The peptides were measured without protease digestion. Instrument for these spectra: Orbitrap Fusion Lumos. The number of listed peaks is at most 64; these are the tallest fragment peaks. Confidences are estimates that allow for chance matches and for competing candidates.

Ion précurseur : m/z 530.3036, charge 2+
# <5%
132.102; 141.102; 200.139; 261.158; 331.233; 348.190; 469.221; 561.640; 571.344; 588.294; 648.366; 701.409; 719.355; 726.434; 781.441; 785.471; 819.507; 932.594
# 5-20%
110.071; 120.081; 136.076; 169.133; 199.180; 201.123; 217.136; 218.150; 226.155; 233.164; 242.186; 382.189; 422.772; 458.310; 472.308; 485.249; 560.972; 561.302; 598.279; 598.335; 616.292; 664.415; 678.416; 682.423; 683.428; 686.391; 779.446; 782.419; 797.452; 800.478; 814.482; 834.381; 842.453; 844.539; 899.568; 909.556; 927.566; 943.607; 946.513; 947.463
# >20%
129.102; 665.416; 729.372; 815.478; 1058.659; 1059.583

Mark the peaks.
110.07: Imm-H, 120.08: Imm-F, 200.14: y2-H2O, 201.12: y2-NH3, 217.14: a2, 218.15: y2, 331.23: y3, 348.19: internal SFI, 382.19: b3, 469.22: b4, 485.25: internal HSFI, 588.29: a5, 598.28: b5-H2O, 616.29: b5, 678.42: y6, 729.37: b6, 815.48: y7, 842.45: b7, 946.51: y8

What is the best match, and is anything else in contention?
LMHSFILKA, 0.99

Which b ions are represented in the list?
b3, b4, b5, b6 and b7.

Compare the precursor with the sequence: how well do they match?
Error -1.9 ppm vs. calculated m/z 530.3046.

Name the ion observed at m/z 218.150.
m/z 218.150, ion y2, the last 2 residues (KA), charge 1+.

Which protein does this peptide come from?
Dynein light chain roadblock-type 1 (DYNLRB1, Q9NP97, Homo sapiens), residues 45 to 53.